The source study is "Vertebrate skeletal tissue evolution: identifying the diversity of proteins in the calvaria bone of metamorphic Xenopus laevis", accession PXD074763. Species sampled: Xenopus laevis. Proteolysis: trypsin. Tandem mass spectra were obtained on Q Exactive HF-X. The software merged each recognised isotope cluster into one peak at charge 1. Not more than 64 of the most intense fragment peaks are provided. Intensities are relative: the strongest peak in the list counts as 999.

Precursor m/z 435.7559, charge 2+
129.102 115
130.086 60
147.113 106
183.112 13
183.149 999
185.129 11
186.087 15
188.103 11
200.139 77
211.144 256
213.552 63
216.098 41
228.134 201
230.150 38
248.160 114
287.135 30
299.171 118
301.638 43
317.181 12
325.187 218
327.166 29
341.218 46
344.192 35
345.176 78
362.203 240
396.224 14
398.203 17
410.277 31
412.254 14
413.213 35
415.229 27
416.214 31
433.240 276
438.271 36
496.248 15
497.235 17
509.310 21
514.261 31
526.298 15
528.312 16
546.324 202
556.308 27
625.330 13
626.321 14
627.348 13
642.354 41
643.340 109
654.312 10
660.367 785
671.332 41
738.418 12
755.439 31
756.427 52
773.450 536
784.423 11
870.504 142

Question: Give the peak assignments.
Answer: 147.113 -> y1 +K, 248.160 -> y2 +T, 362.203 -> y3 +N, 433.240 -> y4 +A, 546.324 -> y5 +L, 660.367 -> y6 +N, 773.450 -> y7 +L, 211.144 -> b2 +PL, 325.187 -> b3 +N, 438.271 -> b4 +L, 509.310 -> b5 +A, 129.102 -> y1-18, 130.086 -> y1-17, 230.150 -> y2-18, 344.192 -> y3-18, 345.176 -> y3-17, 415.229 -> y4-18, 416.214 -> y4-17, 528.312 -> y5-18, 642.354 -> y6-18, 643.340 -> y6-17, 755.439 -> y7-18, 756.427 -> y7-17, 183.149 -> a2, 410.277 -> a4, 870.504 -> precursor, 185.129 -> LA internal, 186.087 -> AN internal, 188.103 -> NT-28 internal, 200.139 -> LN-28 internal, 216.098 -> NT internal, 228.134 -> LN internal, 287.135 -> ANT internal, 299.171 -> NLA internal, 341.218 -> LNL internal, 412.254 -> LNLA internal, 413.213 -> NLAN internal

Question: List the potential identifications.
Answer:
  PLNLANTK	secure, 99%

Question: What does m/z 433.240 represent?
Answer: That's y4 at m/z 433.240, in other words the last 4 residues (ANTK), charge 1+.

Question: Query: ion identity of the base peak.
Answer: The ion a2 accounts for m/z 183.149: the first 2 residues (PL), charge 1+, minus CO.

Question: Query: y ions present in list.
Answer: y1, y2, y3, y4, y5, y6 and y7.

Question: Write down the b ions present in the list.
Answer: b2, b3, b4 and b5.